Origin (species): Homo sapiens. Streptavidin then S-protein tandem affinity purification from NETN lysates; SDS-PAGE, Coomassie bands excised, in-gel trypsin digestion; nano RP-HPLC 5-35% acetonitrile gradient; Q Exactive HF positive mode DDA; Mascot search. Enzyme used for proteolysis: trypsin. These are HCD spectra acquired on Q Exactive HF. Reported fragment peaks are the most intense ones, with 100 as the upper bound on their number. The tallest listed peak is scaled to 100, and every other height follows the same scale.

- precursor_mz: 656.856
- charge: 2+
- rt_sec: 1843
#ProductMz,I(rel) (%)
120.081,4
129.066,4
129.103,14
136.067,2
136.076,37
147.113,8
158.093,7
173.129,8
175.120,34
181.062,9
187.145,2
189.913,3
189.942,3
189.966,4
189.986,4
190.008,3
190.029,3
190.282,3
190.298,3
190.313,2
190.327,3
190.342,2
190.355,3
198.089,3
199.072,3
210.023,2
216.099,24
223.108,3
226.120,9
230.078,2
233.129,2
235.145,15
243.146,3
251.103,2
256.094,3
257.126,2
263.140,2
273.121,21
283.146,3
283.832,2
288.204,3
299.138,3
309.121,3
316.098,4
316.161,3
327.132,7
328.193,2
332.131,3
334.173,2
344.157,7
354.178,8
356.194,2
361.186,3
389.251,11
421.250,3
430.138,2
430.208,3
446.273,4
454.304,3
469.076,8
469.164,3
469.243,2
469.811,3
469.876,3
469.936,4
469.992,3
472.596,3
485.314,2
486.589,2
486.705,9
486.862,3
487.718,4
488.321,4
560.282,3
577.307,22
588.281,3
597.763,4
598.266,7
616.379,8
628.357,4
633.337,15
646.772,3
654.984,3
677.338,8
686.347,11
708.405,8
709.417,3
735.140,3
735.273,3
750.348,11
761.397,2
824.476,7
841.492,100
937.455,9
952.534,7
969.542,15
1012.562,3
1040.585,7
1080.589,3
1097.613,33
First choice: SQGAQPQQVTLR - 99%
PTMs: none
Chemical formula: C54H93N19O19
Calculated monoisotopic mass: 1311.6895 Da
Backbone bonds with an ion: 9 of 11
Protein match: Isoform PML-5 of Protein PML (PML, P29590-2)
Measured neutral mass: 1311.697 Da
Order not shown by the fragments: S1-Q2, P6-Q7
Identified fragments:
  129.066 internal GA
  158.093 y1-NH3
  175.120 y1
  198.089 b2-H2O
  199.072 b2-NH3
  216.099 b2
  226.120 internal QP
  256.094 b3-NH3
  257.126 internal QQ
  273.121 b3
  288.204 y2
  316.161 a4
  327.132 b4-NH3
  344.157 b4
  354.178 internal QPQ
  356.194 internal QQV
  389.251 y3
  421.250 y7++
  488.321 y4
  616.379 y5
  841.492 y7
  952.534 y8-NH3
  1040.585 y9
  1080.589 y10-NH3
  1097.613 y10